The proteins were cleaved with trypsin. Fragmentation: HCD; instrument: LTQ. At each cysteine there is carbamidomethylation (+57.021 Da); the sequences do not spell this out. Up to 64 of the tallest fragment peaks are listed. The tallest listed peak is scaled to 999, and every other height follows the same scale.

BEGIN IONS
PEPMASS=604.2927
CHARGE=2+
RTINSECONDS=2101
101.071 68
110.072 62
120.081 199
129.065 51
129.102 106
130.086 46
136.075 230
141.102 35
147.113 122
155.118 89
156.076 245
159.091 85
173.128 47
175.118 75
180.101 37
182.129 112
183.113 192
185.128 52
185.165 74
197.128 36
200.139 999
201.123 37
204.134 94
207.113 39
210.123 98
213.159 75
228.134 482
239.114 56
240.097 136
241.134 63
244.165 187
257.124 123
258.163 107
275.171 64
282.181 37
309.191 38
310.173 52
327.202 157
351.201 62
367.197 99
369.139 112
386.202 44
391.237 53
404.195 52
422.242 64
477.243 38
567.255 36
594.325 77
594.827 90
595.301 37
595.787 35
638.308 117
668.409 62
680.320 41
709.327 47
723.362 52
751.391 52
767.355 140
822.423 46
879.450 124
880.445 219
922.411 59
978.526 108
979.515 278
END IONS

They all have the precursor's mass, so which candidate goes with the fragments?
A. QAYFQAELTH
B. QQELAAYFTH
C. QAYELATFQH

Result: B, QQELAAYFTH.

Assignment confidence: very strong
What each peak is: {"156.076": "y1 +H", "404.195": "y3 +FT", "567.255": "y4 +Y", "709.327": "y6 +AA", "822.423": "y7 +L", "257.124": "b2 +QQ", "239.114": "b2-H2O", "240.097": "b2-NH3", "369.139": "b3-NH3", "101.071": "a1", "110.072": "H immonium", "120.081": "F immonium", "136.075": "Y immonium"}